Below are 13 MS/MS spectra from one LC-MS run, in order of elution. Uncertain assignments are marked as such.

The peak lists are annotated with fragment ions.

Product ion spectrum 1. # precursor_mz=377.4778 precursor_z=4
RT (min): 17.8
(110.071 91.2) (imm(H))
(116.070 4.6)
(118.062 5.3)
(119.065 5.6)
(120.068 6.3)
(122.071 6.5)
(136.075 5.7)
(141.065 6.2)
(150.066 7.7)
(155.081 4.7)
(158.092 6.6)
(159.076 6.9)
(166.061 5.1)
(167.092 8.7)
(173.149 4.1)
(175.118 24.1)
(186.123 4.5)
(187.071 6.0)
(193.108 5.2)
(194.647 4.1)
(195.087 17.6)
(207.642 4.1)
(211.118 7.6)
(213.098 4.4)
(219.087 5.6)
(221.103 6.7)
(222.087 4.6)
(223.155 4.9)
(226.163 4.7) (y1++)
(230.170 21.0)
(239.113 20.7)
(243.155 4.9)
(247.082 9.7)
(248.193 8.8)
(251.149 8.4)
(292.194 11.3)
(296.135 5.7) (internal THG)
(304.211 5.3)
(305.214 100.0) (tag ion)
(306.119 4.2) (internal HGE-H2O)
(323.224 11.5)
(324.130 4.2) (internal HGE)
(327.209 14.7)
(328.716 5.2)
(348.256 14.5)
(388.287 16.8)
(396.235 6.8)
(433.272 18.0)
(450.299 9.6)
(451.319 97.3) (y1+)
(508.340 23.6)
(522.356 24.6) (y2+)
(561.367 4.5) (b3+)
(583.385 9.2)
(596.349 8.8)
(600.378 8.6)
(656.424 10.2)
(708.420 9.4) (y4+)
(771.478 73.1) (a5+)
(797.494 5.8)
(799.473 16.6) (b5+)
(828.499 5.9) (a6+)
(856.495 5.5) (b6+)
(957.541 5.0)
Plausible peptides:
1) AGK[TMTpro]THGEAK[TMTpro], 98%
Residues whose order the peaks leave open: A1-K3, T4-H5

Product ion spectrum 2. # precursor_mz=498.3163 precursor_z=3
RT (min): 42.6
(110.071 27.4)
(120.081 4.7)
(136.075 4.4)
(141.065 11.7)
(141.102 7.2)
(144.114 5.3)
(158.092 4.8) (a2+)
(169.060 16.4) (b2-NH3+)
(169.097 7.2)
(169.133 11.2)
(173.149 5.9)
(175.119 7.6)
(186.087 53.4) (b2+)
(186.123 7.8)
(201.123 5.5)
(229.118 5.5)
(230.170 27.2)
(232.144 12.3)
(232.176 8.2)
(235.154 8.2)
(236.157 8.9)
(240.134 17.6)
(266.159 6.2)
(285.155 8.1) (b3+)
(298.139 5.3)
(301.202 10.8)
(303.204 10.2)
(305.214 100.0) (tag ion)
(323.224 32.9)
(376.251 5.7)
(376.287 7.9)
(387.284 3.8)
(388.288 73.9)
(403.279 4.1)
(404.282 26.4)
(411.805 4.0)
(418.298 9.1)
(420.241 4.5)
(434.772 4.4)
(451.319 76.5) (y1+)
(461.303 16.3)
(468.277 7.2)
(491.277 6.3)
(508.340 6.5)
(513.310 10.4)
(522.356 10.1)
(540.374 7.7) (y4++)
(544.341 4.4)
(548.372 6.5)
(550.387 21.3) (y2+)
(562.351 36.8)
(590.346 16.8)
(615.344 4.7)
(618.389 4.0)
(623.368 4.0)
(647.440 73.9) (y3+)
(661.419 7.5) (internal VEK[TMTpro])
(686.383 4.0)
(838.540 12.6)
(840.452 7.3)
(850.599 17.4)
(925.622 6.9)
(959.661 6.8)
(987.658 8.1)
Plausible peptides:
1) ANVEK[TMTpro]PVK[TMTpro], 99%
Residues whose order the peaks leave open: A1-N2

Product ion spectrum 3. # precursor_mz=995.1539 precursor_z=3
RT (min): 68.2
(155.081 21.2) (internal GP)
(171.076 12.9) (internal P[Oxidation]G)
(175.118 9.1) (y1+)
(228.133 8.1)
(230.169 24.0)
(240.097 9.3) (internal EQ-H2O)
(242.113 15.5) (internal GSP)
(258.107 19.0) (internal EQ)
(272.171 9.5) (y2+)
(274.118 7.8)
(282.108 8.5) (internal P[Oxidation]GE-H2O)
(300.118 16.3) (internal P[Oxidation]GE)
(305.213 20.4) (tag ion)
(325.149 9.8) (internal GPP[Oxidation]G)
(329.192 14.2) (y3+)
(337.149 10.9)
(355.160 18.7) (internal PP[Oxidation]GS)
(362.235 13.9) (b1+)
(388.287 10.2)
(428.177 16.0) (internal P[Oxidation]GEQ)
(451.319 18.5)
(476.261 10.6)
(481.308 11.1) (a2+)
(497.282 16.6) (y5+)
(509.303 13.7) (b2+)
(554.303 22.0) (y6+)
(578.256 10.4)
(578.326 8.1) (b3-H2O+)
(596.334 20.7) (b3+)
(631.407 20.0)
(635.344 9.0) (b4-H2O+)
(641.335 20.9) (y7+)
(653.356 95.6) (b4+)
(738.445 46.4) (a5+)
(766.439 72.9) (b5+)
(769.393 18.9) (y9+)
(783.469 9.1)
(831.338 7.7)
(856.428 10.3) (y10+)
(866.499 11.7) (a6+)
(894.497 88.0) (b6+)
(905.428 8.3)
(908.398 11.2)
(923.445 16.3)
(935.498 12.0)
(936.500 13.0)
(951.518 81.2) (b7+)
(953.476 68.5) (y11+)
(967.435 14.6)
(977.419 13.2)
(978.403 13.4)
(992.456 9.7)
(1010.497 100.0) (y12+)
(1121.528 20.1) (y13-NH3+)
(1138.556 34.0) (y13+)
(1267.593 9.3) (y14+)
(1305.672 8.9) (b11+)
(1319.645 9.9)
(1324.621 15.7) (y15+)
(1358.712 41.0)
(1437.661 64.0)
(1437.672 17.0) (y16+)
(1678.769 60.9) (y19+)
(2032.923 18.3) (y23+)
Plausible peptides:
1) [TMTpro]-GFSGLQGPP[Oxidation]GSPGSP[Oxidation]GEQGPSGASGPAGPR, 60%
2) [TMTpro]-GFSGLQGPP[Oxidation]GSP[Oxidation]GSPGEQGPSGASGPAGPR, 5%
The doubt is over which residue is modified.

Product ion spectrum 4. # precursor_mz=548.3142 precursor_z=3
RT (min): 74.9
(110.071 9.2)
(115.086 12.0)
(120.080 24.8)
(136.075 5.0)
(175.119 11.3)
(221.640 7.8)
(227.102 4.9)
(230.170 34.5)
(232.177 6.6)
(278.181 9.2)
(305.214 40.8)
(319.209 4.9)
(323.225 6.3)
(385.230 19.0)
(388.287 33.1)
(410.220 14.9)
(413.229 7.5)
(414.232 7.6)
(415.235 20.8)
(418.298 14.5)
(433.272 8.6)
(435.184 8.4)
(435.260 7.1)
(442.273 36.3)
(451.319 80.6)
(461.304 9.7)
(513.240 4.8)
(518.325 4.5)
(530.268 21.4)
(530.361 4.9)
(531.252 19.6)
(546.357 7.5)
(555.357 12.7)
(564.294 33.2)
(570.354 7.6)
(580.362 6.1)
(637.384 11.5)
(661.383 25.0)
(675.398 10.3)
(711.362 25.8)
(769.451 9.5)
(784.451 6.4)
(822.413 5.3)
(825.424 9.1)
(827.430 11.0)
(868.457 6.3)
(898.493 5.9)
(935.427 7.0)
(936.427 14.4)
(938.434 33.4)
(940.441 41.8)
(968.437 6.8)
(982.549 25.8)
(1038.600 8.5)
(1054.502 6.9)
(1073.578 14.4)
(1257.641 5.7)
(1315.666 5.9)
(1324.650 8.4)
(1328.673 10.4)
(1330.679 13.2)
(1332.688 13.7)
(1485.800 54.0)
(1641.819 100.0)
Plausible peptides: no reliable match

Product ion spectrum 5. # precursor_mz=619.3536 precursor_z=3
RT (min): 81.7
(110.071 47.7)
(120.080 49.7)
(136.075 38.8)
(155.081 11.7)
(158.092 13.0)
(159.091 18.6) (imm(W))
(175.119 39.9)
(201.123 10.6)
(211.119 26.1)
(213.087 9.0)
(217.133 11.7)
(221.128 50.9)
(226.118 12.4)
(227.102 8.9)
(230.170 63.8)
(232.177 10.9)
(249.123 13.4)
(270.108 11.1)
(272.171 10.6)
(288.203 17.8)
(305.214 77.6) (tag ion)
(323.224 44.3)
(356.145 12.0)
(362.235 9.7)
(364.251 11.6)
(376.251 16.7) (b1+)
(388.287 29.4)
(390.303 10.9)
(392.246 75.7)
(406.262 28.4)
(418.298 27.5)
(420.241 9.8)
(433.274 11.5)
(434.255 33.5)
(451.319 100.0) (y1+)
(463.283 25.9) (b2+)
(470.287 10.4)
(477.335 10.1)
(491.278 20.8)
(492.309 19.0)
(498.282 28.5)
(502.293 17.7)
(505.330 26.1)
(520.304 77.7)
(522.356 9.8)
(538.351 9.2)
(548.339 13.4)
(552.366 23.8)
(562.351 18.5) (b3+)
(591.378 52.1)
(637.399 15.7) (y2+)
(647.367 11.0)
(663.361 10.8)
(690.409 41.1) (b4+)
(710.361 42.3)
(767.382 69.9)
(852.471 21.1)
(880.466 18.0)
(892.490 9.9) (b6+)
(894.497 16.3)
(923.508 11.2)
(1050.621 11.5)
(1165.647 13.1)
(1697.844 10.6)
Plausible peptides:
1) [TMTpro]-ASVQMATPGAWK[TMTpro] with an M+1 precursor, 99%
Residues whose order the peaks leave open: M5-A6, T7-A10

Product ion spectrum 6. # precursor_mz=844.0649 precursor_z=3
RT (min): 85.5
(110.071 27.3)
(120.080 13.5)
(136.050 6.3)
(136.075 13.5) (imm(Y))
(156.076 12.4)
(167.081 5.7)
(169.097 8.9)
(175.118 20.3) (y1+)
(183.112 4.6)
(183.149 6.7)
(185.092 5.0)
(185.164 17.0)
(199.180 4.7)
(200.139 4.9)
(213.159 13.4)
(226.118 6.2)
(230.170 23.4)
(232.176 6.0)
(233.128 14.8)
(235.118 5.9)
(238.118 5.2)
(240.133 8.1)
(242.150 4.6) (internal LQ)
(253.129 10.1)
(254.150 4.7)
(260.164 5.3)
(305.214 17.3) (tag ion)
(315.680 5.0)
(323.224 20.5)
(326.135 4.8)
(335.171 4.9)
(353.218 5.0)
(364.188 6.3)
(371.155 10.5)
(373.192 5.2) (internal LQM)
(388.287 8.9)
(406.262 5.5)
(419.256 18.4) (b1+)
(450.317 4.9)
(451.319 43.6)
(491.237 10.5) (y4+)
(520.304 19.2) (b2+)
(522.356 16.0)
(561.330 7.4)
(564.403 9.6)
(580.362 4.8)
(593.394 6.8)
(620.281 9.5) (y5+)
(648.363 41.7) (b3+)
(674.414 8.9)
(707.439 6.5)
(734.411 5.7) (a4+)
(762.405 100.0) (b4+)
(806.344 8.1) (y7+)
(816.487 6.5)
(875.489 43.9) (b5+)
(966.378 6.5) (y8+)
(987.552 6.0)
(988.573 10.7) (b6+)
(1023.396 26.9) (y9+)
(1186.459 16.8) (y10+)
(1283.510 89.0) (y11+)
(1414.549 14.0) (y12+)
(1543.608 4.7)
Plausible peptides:
1) [TMTpro]-NTQNLLQMPYGC[Carbamidomethyl]GEQ[Deamidated]NMAR, 75%
2) [TMTpro]-NTQNLLQMPYGC[Carbamidomethyl]GEQN[Deamidated]MAR, 25%
The doubt is over which residue is modified.

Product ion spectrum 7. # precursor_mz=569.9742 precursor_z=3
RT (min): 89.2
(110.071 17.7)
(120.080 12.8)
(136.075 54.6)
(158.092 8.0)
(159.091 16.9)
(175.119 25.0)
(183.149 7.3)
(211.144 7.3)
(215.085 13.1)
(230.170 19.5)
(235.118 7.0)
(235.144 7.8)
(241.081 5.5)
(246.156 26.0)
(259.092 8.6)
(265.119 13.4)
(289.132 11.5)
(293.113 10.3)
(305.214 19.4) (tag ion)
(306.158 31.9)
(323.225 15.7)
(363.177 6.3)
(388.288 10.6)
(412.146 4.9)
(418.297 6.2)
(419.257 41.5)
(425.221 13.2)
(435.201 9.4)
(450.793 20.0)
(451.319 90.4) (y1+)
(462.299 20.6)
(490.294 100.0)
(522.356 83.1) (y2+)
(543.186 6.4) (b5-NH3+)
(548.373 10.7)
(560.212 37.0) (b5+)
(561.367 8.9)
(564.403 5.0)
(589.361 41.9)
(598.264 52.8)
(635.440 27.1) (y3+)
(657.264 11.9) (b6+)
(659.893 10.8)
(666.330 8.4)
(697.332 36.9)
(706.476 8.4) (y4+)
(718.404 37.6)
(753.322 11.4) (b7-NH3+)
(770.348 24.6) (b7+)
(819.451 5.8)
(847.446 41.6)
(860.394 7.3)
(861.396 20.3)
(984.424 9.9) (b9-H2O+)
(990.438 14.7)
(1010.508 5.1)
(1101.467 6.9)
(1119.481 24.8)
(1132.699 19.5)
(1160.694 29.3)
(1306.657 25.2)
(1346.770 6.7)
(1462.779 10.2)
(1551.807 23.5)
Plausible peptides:
1) MQDNAPLMTALAK[TMTpro], 99%
Residues whose order the peaks leave open: M1-A5, M8-T9

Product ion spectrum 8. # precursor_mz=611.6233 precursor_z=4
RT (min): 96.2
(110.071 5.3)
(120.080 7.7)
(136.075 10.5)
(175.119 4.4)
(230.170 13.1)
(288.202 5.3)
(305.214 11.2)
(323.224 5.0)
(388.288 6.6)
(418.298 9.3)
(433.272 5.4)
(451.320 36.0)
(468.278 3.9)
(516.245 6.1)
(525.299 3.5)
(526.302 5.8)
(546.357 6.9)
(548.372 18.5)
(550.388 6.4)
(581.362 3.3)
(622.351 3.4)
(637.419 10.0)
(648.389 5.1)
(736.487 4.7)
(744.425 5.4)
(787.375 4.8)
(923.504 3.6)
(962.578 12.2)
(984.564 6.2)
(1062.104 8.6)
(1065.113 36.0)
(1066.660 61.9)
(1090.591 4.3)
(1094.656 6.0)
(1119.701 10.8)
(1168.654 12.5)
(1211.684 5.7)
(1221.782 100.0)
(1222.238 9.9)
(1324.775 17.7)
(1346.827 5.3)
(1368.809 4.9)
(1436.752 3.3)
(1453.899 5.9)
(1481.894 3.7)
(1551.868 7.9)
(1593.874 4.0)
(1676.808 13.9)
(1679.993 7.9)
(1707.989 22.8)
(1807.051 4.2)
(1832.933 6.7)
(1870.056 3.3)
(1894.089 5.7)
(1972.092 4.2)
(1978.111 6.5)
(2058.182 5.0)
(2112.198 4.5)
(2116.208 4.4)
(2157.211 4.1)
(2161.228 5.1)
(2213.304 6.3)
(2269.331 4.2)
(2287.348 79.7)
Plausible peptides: none found

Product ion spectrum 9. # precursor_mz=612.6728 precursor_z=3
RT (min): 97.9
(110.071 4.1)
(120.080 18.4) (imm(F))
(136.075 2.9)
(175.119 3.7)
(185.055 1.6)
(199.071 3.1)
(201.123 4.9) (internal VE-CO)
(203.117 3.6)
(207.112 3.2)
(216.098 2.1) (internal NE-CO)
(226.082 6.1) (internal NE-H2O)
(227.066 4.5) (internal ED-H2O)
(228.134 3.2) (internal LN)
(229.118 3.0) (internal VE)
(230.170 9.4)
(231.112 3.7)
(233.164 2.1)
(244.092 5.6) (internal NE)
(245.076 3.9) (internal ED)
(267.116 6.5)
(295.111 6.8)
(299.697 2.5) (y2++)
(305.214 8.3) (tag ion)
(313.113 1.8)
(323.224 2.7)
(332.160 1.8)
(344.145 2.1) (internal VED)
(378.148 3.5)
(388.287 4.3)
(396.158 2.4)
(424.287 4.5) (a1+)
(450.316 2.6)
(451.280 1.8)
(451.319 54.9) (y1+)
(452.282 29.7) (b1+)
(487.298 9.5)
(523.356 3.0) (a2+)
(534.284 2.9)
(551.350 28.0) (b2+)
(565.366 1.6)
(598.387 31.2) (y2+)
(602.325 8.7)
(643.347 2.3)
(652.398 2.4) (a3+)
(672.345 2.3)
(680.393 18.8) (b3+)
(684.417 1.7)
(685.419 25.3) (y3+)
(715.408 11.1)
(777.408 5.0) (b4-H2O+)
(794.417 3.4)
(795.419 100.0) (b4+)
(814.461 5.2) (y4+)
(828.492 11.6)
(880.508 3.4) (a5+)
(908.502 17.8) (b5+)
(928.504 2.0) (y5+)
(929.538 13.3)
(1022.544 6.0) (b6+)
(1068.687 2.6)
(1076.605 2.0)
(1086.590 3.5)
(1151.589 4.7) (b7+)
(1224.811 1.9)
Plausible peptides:
1) [TMTpro]-FVEDLNESFK[TMTpro], 99%
Residues whose order the peaks leave open: none

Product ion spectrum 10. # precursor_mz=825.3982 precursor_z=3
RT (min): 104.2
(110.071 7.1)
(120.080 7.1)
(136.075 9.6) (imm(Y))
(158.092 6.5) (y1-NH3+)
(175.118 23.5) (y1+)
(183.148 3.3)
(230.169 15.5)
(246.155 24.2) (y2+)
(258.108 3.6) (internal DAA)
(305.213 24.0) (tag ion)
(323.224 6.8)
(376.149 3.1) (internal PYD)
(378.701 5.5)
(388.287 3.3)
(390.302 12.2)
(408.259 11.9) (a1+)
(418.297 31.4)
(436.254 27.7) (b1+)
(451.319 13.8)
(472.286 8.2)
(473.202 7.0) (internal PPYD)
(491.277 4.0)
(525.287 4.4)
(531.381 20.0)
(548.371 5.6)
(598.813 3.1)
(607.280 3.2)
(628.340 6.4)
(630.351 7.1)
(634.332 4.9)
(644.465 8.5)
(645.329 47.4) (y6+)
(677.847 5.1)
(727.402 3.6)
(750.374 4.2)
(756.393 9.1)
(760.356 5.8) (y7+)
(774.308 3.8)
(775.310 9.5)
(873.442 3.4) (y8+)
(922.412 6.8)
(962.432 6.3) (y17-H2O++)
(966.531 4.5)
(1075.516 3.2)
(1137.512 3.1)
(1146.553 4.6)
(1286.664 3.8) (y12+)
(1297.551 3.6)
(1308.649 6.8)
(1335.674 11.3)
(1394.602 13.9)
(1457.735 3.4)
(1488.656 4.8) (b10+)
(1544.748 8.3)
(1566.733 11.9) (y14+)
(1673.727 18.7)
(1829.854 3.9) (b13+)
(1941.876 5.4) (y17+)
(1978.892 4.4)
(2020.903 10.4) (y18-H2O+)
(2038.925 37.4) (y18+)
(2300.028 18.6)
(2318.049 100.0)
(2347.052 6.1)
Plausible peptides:
1) [TMTpro]-MPPYDEETQAIIDAAQEAR, carrying a sodium ion in place of a proton (+21.982 Da) at an undetermined site, 90%

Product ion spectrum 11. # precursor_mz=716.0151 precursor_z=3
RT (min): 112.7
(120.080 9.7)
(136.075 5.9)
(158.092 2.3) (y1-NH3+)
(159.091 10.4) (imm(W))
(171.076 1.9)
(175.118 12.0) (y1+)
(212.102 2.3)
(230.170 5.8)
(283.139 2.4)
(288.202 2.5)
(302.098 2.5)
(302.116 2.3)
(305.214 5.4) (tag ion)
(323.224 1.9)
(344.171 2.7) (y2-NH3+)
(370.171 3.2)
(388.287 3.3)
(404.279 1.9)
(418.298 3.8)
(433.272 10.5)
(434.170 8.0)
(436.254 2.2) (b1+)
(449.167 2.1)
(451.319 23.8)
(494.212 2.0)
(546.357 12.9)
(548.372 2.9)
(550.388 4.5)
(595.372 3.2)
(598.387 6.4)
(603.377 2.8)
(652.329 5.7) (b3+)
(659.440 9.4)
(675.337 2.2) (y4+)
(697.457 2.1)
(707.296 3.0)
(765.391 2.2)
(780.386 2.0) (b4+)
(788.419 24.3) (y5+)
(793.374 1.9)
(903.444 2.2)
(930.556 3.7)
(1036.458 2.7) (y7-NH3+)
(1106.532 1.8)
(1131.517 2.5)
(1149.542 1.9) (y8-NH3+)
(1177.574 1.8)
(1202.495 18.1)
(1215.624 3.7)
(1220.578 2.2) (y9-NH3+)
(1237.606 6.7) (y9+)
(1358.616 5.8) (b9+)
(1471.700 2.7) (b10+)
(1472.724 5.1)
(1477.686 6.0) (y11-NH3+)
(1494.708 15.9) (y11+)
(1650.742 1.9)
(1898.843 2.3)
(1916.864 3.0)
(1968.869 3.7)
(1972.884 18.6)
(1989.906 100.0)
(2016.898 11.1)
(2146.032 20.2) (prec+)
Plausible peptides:
1) [TMTpro]-MTDQEAIQDLWQWR with a sodium ion in place of a proton (+21.982 Da) (unlocalised), 90%

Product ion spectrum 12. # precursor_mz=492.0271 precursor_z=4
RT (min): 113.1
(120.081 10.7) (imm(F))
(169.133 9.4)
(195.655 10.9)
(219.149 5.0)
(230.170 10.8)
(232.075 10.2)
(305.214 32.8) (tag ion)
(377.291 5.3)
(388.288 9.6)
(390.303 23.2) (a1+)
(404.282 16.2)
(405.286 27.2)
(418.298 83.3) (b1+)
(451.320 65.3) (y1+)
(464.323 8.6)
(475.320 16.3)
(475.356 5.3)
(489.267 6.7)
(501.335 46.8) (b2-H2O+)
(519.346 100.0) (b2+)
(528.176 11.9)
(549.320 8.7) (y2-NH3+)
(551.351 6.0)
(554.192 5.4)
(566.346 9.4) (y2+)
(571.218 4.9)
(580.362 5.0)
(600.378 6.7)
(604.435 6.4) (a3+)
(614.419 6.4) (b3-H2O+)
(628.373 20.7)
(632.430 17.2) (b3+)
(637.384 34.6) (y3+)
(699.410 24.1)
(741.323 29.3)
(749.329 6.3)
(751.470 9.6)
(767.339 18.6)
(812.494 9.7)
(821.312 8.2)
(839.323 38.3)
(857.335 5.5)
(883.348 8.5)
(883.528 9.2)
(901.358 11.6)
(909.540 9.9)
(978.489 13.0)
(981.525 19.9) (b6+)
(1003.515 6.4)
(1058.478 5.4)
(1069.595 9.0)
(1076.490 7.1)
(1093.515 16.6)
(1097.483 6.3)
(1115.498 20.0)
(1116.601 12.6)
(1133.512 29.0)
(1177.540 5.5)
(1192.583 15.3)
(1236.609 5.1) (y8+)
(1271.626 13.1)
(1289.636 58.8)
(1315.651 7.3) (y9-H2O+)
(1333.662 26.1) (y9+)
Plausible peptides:
1) [TMTpro]-ITLPVDFVTADK[TMTpro] with a calcium ion in place of two protons (+37.947 Da) (unlocalised), 90%

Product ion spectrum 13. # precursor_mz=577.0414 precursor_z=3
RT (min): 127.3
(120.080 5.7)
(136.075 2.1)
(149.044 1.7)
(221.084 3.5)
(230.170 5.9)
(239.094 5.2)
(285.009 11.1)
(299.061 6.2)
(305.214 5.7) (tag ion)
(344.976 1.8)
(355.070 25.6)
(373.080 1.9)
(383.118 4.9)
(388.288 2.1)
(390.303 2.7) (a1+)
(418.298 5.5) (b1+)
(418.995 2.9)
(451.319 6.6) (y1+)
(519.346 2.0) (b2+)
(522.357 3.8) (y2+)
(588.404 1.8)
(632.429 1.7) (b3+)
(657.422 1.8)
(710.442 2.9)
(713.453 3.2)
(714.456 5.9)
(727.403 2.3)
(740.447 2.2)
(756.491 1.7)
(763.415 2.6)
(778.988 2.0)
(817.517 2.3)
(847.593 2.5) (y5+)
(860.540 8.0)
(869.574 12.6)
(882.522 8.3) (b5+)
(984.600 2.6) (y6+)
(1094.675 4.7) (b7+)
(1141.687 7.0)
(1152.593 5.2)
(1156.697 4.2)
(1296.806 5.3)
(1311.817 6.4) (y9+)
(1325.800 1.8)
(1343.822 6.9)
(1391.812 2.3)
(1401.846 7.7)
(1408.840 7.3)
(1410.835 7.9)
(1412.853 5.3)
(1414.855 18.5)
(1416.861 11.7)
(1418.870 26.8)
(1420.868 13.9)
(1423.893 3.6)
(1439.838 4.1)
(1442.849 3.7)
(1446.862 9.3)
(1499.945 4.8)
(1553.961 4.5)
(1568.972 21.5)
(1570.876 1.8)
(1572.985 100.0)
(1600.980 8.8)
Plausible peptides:
1) [TMTpro]-ITLLDIVIAK[TMTpro] + a sodium ion in place of a proton (+21.982 Da) (site open), 40%

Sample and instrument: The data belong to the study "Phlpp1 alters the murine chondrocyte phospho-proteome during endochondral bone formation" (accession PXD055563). Source organism: Mus musculus. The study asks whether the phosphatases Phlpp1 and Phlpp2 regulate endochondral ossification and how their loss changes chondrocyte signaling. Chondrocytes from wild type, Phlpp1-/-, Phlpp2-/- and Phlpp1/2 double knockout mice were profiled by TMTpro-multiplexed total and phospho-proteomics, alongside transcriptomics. Conditions of this sample: material: chondrocytes; extract: total protein (unenriched); fraction: 03. Proteolytic enzyme: trypsin. The instrument was Orbitrap Fusion Lumos.